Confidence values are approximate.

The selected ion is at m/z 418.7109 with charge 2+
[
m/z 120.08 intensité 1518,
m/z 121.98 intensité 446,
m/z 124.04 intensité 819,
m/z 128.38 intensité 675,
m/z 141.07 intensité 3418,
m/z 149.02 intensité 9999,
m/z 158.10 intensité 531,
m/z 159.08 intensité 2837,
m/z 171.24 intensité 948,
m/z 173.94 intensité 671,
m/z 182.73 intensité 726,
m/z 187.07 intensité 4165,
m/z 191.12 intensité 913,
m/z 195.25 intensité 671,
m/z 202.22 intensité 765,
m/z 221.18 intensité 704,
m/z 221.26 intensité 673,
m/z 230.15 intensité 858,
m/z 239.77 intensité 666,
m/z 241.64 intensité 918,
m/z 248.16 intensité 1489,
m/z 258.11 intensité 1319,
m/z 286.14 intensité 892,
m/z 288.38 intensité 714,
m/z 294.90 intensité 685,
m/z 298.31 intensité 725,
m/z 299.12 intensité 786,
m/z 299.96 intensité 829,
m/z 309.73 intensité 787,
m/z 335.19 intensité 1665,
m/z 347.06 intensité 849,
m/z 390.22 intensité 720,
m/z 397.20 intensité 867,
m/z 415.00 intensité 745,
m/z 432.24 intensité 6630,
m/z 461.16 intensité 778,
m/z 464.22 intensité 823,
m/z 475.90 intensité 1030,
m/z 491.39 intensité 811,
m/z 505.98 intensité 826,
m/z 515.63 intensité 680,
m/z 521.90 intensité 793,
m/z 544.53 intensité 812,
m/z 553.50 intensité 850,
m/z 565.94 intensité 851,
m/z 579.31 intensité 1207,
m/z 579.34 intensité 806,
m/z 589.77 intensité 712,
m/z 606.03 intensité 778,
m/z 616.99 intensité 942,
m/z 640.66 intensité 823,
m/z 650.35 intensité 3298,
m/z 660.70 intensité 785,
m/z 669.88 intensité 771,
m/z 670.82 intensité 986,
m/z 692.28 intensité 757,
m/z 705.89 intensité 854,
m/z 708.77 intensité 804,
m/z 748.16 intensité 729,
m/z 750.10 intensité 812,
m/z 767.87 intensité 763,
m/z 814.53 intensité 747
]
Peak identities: 248.16 -> y2+ +TK | 335.19 -> y3+ +S | 432.24 -> y4+ +P | 579.31 -> y5+ +F | 650.35 -> y6+ +A | 187.07 -> b2+ +GE | 258.11 -> b3+ +A | 230.15 -> y2-H2O+ | 159.08 -> a2+ | 286.14 -> internal PST | 120.08 -> Imm-F
Peptide call: GEAFPSTK (very high, 99%)
Elemental formula: C37H57N9O13
Calculated monoisotopic mass: 835.4076 Da
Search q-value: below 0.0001
Protein match: Uncharacterized protein (CHLRE_16g677000v5, A0A2K3CVB0)
Protein positions: 393-400
Precursor neutral mass: 835.407 Da

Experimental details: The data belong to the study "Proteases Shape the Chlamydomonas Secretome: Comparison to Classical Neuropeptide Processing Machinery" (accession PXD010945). The sample under study is from Chlamydomonas reinhardtii. Conditions of this sample: material: soluble secretome of mating gametes; extract: SDS-PAGE gel slice, tryptic digest. The peptides result from digestion with trypsin. Spectra were acquired on Orbitrap Fusion.